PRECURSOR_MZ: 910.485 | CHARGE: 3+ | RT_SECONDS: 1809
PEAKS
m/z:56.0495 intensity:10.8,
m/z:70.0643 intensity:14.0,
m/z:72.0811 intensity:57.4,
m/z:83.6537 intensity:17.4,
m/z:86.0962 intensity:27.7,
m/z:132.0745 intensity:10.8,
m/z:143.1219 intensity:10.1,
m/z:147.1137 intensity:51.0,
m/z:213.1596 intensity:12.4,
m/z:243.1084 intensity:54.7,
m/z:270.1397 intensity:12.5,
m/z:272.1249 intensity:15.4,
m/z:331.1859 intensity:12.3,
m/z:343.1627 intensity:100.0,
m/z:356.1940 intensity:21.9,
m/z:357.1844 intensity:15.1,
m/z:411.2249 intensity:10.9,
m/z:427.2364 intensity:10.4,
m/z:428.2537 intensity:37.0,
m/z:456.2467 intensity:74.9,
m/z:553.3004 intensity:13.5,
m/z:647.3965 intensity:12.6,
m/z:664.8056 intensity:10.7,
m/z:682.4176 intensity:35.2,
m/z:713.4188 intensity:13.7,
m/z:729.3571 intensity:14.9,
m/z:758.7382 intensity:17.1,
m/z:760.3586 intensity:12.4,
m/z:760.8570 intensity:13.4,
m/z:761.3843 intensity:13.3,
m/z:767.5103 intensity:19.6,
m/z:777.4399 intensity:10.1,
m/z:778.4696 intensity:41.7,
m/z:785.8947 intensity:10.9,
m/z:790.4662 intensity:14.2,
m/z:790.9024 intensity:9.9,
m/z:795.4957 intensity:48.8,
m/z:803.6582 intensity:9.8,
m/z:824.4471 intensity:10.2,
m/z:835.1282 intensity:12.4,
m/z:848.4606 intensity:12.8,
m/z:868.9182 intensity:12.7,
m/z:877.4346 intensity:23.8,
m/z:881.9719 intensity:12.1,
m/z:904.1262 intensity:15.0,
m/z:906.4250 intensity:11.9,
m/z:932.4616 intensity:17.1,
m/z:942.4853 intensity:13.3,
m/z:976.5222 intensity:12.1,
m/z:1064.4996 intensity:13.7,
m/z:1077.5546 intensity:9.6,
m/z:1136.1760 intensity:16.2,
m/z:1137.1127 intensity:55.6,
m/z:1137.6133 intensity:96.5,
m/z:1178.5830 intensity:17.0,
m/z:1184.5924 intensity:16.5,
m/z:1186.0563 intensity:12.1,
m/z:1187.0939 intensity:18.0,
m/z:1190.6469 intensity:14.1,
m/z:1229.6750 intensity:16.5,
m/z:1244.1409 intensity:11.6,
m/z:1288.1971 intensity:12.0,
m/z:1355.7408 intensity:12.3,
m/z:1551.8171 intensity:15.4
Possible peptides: unidentified
Neutral mass: 2728.433 Da

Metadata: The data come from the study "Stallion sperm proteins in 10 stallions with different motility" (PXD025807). Sample: Equus caballus. Sample details: material: spermatozoa; method: reversed-phase UHPLC, positive ESI, Q-TOF, auto MS/MS, label-free. Enzyme: trypsin. For these spectra the fragmentation method was CID.